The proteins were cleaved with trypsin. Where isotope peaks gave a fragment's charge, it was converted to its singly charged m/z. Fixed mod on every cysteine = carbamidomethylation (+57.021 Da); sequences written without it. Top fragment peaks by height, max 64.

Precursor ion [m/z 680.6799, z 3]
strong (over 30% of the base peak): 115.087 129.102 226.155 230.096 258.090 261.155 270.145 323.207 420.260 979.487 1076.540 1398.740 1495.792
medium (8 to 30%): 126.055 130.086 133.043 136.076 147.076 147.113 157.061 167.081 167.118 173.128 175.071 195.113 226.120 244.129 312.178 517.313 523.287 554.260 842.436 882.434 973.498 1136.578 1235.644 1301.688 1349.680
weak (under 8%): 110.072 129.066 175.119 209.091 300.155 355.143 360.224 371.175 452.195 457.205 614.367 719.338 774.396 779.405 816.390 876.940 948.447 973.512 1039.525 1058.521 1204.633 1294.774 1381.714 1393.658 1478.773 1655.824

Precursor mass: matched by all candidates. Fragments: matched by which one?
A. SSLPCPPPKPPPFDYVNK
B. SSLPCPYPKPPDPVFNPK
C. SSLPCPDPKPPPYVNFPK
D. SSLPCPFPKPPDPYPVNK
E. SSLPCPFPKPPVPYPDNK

A fits best. Matched b and y ions per candidate: 14 for A, 6 for B, 6 for C, 8 for D and 7 for E.

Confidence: 0.99
Peak annotations: 129.102 -> y1-H2O, 130.086 -> y1-NH3, 133.043 -> imm. C(cam), 136.076 -> imm. Y, 147.076 -> a2, 147.113 -> y1, 157.061 -> b2-H2O, 167.118 -> internal PP-CO, 175.071 -> b2, 195.113 -> internal PP, 226.155 -> internal PK, 230.096 -> internal PC-CO, 244.129 -> y2-NH3, 258.090 -> internal PC, 261.155 -> y2, 270.145 -> b3-H2O, 323.207 -> internal PPK, 355.143 -> internal PCP, 360.224 -> y3, 371.175 -> internal LPC, 420.260 -> internal PPPK, 452.195 -> internal PCPP, 457.205 -> internal PPFD, 517.313 -> internal PPPKP, 523.287 -> y4, 554.260 -> internal PPPFD, 614.367 -> internal PPPKPP, 719.338 -> internal PPFDYV, 876.940 -> y15^2+, 882.434 -> y7, 979.487 -> y8, 1058.521 -> y9-H2O, 1076.540 -> y9, 1204.633 -> y10, 1301.688 -> y11, 1381.714 -> y12-NH3, 1398.740 -> y12, 1478.773 -> y13-NH3, 1495.792 -> y13, 1655.824 -> y14